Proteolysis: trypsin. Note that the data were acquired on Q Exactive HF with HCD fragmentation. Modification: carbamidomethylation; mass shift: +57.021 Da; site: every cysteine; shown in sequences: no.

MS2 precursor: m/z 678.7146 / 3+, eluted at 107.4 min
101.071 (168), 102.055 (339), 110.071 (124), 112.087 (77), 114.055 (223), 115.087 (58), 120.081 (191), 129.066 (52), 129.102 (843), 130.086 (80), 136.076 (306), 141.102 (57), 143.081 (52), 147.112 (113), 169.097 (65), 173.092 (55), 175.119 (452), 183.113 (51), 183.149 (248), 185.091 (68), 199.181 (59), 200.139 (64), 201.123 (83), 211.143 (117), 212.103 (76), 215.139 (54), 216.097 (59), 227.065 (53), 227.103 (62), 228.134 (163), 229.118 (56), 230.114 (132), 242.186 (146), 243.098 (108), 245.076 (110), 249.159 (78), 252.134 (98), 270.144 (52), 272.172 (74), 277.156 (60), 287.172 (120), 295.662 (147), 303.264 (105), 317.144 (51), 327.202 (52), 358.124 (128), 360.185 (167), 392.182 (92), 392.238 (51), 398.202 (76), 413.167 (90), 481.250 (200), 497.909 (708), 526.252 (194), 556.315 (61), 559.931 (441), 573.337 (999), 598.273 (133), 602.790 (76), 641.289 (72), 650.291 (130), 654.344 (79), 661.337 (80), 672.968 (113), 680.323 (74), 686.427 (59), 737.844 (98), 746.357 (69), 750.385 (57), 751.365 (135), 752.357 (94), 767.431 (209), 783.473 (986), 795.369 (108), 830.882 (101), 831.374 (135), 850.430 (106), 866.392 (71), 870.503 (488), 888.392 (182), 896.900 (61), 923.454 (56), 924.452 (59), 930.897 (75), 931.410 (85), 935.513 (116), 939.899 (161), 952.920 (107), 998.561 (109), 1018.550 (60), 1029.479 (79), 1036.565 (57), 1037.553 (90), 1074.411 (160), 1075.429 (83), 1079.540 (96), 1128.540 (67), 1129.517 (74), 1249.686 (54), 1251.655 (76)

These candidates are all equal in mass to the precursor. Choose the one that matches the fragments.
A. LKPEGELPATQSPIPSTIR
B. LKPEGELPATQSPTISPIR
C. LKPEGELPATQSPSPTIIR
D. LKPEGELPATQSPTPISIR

LKPEGELPATQSPIPSTIR (A).

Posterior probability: 99%
Interpreted peaks:
573.337 y5
783.473 y7
870.503 y8
175.119 y1
102.055 imm E
767.431 b7
526.252 int PEGEL
101.071 imm Q
242.186 b2
287.172 y5^2
935.513 b9
998.561 y9
252.134 int PAT-H2O
413.167 int PEGE
654.344 b6
112.087 imm R-NH3
398.202 int PATQ
1251.655 b12
556.315 y5-NH3
1018.550 b10-H2O
686.427 y6
1036.565 b10
1249.686 y12-H2O
270.144 int PAT
317.144 int TQS
392.238 y7^2